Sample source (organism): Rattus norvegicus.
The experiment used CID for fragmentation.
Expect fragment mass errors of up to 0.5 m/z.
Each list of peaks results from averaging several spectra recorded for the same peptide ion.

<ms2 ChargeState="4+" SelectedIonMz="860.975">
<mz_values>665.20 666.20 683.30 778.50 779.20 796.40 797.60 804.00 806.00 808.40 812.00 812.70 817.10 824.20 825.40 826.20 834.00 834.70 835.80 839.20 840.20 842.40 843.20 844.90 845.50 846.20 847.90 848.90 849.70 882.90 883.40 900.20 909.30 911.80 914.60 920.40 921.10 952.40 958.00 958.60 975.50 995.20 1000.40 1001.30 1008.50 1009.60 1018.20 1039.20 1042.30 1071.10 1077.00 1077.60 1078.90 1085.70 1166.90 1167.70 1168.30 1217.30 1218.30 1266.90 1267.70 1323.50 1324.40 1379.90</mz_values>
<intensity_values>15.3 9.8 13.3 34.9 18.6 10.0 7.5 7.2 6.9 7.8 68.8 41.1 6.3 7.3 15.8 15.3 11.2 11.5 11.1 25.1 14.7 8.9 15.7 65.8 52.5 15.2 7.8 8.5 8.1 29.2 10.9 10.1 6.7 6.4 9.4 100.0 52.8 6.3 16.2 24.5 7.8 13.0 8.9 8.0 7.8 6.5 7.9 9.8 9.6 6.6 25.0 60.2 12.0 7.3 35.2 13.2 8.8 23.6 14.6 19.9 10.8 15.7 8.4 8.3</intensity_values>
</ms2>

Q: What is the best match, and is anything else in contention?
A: LVNDQIILVTPVTIVHEIDHESPLYALDRK
Conf.: confident
Other possibilities: none in contention

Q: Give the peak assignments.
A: y8 = 975.50; y17^2+ = 1018.20; y20^2+ +PVT = 1166.90; y21^2+ +T = 1217.30; y21^3+ = 812.00; y22^2+ +V = 1266.90; y22^3+ = 844.90; y23^2+ +L = 1323.50; y24^2+ +I = 1379.90; y24^3+ = 920.40; y27^3+ +DQI = 1039.20; b6 = 683.30; b7 +I = 796.40; b9 +LV = 1008.50; y20^3+ or b7-H2O = 778.50

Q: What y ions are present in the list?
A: y8, y17, y20, y21, y22, y23, y24 and y27.